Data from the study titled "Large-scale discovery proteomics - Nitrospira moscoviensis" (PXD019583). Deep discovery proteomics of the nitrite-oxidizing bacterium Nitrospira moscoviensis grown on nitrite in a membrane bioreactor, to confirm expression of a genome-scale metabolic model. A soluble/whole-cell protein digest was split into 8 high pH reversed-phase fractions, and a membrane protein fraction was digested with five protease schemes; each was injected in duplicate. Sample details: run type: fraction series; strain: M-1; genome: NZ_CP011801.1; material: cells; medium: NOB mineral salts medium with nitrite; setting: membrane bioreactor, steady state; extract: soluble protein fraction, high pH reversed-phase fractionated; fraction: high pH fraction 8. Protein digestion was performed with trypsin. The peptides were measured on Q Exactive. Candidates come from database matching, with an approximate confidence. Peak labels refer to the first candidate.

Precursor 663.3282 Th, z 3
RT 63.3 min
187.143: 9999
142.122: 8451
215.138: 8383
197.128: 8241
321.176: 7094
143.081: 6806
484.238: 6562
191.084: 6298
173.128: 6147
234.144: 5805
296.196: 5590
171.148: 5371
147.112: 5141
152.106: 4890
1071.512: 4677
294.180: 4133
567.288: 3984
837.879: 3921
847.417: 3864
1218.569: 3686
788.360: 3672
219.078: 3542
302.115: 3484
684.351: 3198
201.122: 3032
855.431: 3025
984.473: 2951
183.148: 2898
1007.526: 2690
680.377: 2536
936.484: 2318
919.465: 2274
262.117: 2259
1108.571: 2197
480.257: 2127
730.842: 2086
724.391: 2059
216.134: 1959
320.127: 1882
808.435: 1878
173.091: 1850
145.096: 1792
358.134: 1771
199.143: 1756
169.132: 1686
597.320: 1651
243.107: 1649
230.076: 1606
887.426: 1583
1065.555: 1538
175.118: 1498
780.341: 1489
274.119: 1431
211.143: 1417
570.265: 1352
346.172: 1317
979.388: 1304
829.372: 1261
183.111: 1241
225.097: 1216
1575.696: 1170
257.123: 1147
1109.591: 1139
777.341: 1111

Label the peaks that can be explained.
{"y(1)": 147.112, "int. VV-CO": 171.148, "int. TV-CO": 173.128, "int. TV-H2O": 183.111, "a(2)": 187.143, "b(2)-H2O": 197.128, "int. VV": 199.143, "int. TV": 201.122, "b(2)": 215.138, "y(2)-H2O": 216.134, "int. SH": 225.097, "int. DN": 230.076, "y(2)": 234.144, "int. NQ": 243.107, "b(3)-H2O": 296.196, "y(3)": 321.176, "int. DNQ": 358.134, "y(4)": 484.238, "y(5)": 597.320, "y(6)": 684.351, "y(12)++": 730.842, "y(13)++": 788.360, "y(14)-NH3++": 829.372, "y(14)++": 837.879, "y(7)": 847.417, "y(15)++": 887.426, "y(8)": 984.473, "y(9)": 1071.512, "y(10)": 1218.569, "y(13)": 1575.696}

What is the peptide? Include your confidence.
#1 LTVVDNQFSHYSIYSSK, almost certain

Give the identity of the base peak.
The peak at m/z 187.143 comes from a(2), that is, the first 2 residues (LT), charge 1+, minus CO.

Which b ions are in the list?
b2.